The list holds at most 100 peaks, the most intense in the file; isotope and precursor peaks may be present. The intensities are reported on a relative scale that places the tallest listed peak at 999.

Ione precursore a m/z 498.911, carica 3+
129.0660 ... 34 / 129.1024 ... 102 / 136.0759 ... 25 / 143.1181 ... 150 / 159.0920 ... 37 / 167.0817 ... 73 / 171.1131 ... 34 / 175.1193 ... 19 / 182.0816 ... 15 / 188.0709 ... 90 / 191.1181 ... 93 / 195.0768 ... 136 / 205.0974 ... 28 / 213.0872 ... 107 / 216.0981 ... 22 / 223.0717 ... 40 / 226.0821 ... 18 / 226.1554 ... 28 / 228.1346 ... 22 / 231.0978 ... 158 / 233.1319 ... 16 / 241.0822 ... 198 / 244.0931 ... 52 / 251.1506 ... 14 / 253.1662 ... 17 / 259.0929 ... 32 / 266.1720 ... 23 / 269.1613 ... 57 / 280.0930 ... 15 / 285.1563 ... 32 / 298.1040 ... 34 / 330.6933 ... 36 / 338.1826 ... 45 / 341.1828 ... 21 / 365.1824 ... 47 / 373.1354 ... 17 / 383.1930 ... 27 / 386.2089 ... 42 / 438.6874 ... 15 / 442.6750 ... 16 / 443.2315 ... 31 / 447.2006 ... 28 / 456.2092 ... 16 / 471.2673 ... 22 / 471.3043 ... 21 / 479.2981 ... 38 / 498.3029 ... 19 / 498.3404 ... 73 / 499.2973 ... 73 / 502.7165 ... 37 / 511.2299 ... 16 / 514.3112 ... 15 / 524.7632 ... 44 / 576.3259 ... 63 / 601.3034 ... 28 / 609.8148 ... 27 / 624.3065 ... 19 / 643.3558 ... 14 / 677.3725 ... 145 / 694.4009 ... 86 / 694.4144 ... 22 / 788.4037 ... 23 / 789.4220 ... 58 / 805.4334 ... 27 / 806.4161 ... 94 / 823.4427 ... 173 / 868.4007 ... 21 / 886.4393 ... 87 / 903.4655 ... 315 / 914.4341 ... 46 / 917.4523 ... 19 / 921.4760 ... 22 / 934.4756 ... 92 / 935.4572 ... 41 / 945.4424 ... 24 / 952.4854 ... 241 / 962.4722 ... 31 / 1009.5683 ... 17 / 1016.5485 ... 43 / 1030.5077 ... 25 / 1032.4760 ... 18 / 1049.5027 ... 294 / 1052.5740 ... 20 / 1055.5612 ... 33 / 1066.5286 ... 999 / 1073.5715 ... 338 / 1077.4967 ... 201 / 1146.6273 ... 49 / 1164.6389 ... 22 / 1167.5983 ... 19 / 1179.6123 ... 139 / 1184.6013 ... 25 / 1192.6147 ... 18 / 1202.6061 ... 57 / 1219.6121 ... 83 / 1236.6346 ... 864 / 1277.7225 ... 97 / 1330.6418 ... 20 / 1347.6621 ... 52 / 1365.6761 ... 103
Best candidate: EEGLNEETVRRY
Confidence: almost certain, 99%
Runners-up: n/a
Elemental formula: C62H99N19O24
Share of listed intensity explained: 58%
Bond coverage: 9 of 11
Protein: Transcription initiation factor IIF subunit alpha (gtf-2f1, Q17558)
Residues: 408-419
Protein's organism: Caenorhabditis elegans
Measured neutral mass: 1493.711 Da
Order taken from the database: T8-R10
Assigned peaks: 136.0759 = imm(Y); 143.1181 = internal GL-CO; 171.1131 = internal GL; 182.0816 = y1; 216.0981 = internal NE-CO; 226.0821 = internal NE-H2O; 228.1346 = internal LN; 231.0978 = a2; 241.0822 = b2-H2O; 244.0931 = internal NE; 259.0929 = b2; 285.1563 = internal GLN; 298.1040 = b3-H2O; 338.1826 = y2; 373.1354 = internal NEE; 524.7632 = y8-H2O^2; 576.3259 = y4-NH3; 609.8148 = y10-H2O^2; 677.3725 = y5-NH3; 694.4009 = y5; 805.4334 = y6-H2O; 806.4161 = y6-NH3; 823.4427 = y6; 934.4756 = y7-H2O; 935.4572 = y7-NH3; 952.4854 = y7; 1049.5027 = y8-NH3; 1066.5286 = y8; 1179.6123 = y9; 1219.6121 = y10-NH3; 1236.6346 = y10; 1347.6621 = y11-H2O; 1365.6761 = y11

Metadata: Sample species: Caenorhabditis elegans. Conditions of this sample: strain: syp-4::ha(ie29); gfp::cosa-1(meIs8); genotype: HA-tagged SYP-4, GFP-tagged COSA-1; material: meiotic nuclei from germline; time: young adult (48 hours after L1); medium: peptone-enriched nematode growth medium with E. coli OP50; treatment: bait: anti-HA antibody (SYP-4::HA); extract: anti-HA immunoprecipitation, in-gel digestion. The protein sample was treated with chymotrypsin for digestion.